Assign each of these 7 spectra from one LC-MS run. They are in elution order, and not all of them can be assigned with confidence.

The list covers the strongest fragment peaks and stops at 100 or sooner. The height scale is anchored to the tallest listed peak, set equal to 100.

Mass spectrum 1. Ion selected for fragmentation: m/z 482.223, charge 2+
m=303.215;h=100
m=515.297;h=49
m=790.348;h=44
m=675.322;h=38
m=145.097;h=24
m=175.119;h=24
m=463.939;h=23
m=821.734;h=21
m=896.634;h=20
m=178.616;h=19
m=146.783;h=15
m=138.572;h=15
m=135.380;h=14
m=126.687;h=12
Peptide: ATDC[Carbamidomethyl]PDKR as its M+1 isotope
Confidence: confident, 99%
Runners-up: none
Calculated monoisotopic mass: 961.4287 Da | Matched intensity: 67% | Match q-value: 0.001 | Order taken from the database: A1-T2, P5-D6
Fragment assignments: {"y1": 175.119, "y2": 303.215, "y4": 515.297, "y5": 675.322, "y6": 790.348, "a2": 145.097}

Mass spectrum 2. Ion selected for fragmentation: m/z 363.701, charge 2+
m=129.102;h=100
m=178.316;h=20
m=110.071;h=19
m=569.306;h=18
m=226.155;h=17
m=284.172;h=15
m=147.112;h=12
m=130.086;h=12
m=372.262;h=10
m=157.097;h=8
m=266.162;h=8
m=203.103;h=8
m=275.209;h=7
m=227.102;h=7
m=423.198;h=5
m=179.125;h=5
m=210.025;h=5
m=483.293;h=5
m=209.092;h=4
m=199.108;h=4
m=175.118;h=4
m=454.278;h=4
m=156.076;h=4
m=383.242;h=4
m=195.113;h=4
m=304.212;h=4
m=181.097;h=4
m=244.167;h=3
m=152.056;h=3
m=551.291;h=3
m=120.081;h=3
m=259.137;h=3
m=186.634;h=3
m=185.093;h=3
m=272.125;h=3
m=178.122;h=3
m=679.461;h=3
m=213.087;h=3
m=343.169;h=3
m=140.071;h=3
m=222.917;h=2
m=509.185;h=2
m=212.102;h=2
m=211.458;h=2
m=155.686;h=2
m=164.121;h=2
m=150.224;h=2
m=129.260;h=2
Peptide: GVDAVHK as its M+1 isotope
Confidence: confident, 98%
Runners-up: none
Calculated monoisotopic mass: 724.3868 Da | Matched intensity: 57% | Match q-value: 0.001 | Order taken from the database: G1-V2
Fragment assignments: {"y1": 147.112, "y2": 284.172, "y3": 383.242, "y4": 454.278, "y5": 569.306, "b2": 157.097, "b3": 272.125, "y1-NH3": 130.086, "y2-H2O": 266.162, "y5-H2O": 551.291, "a2": 129.102, "DAVH internal": 423.198, "H immonium": 110.071}

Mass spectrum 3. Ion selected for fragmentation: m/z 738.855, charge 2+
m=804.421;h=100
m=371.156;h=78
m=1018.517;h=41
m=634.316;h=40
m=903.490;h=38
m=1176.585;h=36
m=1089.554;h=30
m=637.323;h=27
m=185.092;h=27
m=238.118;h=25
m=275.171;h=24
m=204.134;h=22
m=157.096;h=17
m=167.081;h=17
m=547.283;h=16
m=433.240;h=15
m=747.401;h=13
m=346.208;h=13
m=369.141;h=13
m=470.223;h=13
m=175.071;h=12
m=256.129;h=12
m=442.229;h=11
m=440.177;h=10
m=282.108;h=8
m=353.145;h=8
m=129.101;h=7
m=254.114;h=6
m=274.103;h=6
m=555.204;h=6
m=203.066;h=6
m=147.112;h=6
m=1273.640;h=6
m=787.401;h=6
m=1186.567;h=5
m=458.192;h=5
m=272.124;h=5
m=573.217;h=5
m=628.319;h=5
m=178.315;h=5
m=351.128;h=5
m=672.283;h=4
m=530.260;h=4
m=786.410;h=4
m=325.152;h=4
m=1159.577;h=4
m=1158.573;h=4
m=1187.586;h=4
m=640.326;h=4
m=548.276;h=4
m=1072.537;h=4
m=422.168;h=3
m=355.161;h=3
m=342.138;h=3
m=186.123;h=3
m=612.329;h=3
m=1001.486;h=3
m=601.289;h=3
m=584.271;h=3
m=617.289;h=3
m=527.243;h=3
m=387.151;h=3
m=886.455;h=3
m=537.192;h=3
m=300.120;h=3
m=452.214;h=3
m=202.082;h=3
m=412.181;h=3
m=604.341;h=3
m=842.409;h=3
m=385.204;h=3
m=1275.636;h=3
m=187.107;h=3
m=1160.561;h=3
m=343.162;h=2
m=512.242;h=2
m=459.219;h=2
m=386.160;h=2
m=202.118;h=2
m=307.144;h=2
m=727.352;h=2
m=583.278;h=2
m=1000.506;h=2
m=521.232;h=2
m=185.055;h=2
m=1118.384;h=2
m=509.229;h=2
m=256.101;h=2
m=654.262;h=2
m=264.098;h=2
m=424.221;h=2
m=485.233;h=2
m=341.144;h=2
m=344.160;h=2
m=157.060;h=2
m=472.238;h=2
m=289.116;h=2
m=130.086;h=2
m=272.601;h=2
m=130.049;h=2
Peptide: DSPSADVGLSNSAAGK as its M+1 isotope
Confidence: confident, 99%
Runners-up: none
Calculated monoisotopic mass: 1474.6900 Da | Matched intensity: 84% | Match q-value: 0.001 | Order taken from the database: D1-S2
Fragment assignments: {"y1": 147.112, "y2": 204.134, "y3": 275.171, "y4": 346.208, "y5": 433.240, "y6": 547.283, "y7": 634.316, "y8": 747.401, "y9": 804.421, "y10": 903.490, "y11": 1018.517, "y12": 1089.554, "y13": 1176.585, "y14": 1273.640, "y14++": 637.323, "b2": 203.066, "b3": 300.120, "b4": 387.151, "b5": 458.192, "b6": 573.217, "b7": 672.283, "y1-H2O": 129.101, "y1-NH3": 130.086, "y2-H2O": 186.123, "y2-NH3": 187.107, "y6-NH3": 530.260, "y7-NH3": 617.289, "y9-H2O": 786.410, "y9-NH3": 787.401, "y10-NH3": 886.455, "y11-H2O": 1000.506, "y11-NH3": 1001.486, "y12-NH3": 1072.537, "y13-H2O": 1158.573, "y14-H2O++": 628.319, "b2-H2O": 185.055, "b3-H2O": 282.108, "b4-H2O": 369.141, "b5-H2O": 440.177, "b6-H2O": 555.204, "a2": 175.071, "a3": 272.124, "VG internal": 157.096, "SP-H2O internal": 167.081, "SP internal": 185.092, "SN internal": 202.082, "PSA-H2O internal": 238.118, "PSA internal": 256.129, "SAD internal": 274.103, "SNS internal": 289.116, "SPSA internal": 343.162, "PSAD internal": 371.156, "PSADV internal": 470.223, "PSADVG internal": 527.243, "y13-H2O 13C": 1159.577}

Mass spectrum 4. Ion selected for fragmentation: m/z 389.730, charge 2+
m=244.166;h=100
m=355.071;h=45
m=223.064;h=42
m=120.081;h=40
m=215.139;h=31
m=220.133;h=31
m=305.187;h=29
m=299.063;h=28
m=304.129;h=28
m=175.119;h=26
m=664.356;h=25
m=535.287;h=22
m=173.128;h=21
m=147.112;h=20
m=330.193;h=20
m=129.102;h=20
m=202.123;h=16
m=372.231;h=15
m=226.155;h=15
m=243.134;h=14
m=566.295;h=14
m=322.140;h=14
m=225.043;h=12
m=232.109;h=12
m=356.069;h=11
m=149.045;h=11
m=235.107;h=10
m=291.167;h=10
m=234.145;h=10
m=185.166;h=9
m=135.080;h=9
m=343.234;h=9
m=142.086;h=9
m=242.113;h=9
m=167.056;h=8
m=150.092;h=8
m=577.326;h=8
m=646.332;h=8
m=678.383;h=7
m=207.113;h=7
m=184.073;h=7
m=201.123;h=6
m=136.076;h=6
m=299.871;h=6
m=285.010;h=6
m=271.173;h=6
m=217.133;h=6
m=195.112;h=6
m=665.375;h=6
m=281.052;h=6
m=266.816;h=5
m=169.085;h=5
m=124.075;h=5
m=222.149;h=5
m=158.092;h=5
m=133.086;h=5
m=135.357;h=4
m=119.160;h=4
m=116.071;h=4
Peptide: LSSFVPK as its M+1 isotope
Confidence: probable, 95%
Runners-up: none
Calculated monoisotopic mass: 776.4432 Da | Matched intensity: 34% | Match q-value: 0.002 | Order taken from the database: S3-F4
Fragment assignments: {"y1": 147.112, "y2": 244.166, "y3": 343.234, "y5": 577.326, "y6": 664.356, "b2": 201.123, "y1-H2O": 129.102, "y2-H2O": 226.155, "a2": 173.128, "SSF-H2O internal": 304.129, "SSF internal": 322.140, "F immonium": 120.081}

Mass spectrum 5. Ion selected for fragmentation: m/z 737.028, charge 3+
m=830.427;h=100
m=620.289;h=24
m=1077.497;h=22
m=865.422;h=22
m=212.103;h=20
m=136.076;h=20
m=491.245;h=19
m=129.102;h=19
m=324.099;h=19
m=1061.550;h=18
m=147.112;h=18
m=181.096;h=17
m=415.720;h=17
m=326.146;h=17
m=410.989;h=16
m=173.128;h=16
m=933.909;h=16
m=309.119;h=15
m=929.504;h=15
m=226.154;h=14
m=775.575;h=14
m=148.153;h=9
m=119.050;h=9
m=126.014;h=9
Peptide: EDPKEQNPNNLVPIETNEK as its M+1 isotope
Confidence: likely, 75%
Runners-up: none
Fragment assignments: {"y1": 147.112, "y4": 491.245, "y5": 620.289, "y7": 830.427, "y7++": 415.720, "y8": 929.504, "y1-H2O": 129.102, "NPN internal": 326.146}

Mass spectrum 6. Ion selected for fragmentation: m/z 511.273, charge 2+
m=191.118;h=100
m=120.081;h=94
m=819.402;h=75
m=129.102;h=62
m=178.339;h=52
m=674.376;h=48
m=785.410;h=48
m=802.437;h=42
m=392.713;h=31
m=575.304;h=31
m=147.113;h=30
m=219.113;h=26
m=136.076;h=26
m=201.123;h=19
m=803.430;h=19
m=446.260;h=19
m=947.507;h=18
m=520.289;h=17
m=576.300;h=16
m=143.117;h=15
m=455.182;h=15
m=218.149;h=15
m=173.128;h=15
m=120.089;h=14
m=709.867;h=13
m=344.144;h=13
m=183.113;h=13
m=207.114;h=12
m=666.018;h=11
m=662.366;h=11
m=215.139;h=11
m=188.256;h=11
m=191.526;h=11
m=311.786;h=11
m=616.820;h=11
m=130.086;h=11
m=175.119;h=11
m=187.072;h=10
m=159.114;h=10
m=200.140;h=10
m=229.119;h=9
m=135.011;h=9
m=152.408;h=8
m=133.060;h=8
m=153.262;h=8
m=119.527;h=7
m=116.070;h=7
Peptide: AFQVEDIAK as its M+1 isotope
Confidence: confident, 99%
Runners-up: none
Calculated monoisotopic mass: 1019.5288 Da | Matched intensity: 56% | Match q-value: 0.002 | Order taken from the database: A1-F2, D6-I7
Fragment assignments: {"y1": 147.113, "y2": 218.149, "y4": 446.260, "y5": 575.304, "y6": 674.376, "y7": 802.437, "b2": 219.113, "y1-H2O": 129.102, "y1-NH3": 130.086, "y2-H2O": 200.140, "y2-NH3": 201.123, "y7-NH3": 785.410, "y7-H2O++": 392.713, "a2": 191.118, "VE internal": 229.119, "VED internal": 344.144, "F immonium": 120.081}

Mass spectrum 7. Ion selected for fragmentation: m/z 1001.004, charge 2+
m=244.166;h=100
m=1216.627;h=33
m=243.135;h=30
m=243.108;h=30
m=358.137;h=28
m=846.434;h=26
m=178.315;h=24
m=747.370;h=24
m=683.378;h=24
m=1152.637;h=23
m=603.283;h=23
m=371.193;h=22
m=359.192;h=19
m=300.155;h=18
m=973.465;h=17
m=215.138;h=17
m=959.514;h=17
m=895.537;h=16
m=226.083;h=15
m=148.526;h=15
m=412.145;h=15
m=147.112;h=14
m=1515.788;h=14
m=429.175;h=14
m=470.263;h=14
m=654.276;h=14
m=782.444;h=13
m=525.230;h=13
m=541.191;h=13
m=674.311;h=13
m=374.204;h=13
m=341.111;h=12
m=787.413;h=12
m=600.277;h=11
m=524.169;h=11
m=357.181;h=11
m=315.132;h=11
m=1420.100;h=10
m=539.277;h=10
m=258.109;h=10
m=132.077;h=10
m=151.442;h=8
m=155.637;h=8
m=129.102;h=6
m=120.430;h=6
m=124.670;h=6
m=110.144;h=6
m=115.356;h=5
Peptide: LENQDAIDAAIVGM[Oxidation]LADPK as its M+1 isotope
Confidence: confident, 98%
Runners-up: none
Calculated monoisotopic mass: 1998.9932 Da | Matched intensity: 54% | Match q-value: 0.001 | Order taken from the database: L1-E2, D5-I7, D8-A10, G13-A16
Fragment assignments: {"y1": 147.112, "y2": 244.166, "y3": 359.192, "y7": 747.370, "y8": 846.434, "y9": 959.514, "y12": 1216.627, "y15": 1515.788, "b2": 243.135, "b3": 357.181, "y1-H2O": 129.102, "y8-CH4SO": 782.444, "b6-NH3": 654.276, "a2": 215.138, "DAA internal": 258.109, "DAI internal": 300.155, "QDA internal": 315.132, "NQD internal": 358.137, "AIDA internal": 371.193, "NQDA internal": 429.175}

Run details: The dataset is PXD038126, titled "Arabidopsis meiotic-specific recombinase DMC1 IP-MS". Taxonomy: Arabidopsis thaliana. The study searched for regulators of the meiotic recombinase DMC1 stability in Arabidopsis by anti-FLAG immunoprecipitation-mass spectrometry of DMC1-FLAG transgenic plants, with empty-vector (FLAG) plants used to remove background interactors. Candidate interactors were analysed for GO enrichment and DMC1 ubiquitination sites were mapped. The enzyme used for digestion was trypsin. Spectra from Orbitrap Fusion Lumos, fragmentation method HCD.